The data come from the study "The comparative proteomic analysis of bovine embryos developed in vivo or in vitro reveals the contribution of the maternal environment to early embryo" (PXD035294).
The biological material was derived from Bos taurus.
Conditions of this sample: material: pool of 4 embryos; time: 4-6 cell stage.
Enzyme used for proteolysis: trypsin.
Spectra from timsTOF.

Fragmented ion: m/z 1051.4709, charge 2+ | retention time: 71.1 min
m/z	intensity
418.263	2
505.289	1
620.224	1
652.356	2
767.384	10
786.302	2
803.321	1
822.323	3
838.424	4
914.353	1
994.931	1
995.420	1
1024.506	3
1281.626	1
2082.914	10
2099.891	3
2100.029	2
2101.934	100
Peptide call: LGSC[+57.0215]SDTTQQWADFSSALK
Confidence: 0.99
Other candidates: -
PTMs: carbamidomethylation on C4 | Molecular formula: C89H136N24O33S | Monoisotopic mass: 2100.9422 Da | Species: Bos taurus | Order not shown by the fragments: G2-D6, S16-K19
Ion assignments:
  418.26 y4
  505.29 y5
  652.36 y6
  767.38 y7
  838.42 y8
  1024.51 y9
  994.93 y18^2
  620.22 b6
  822.32 b8
  2101.93 p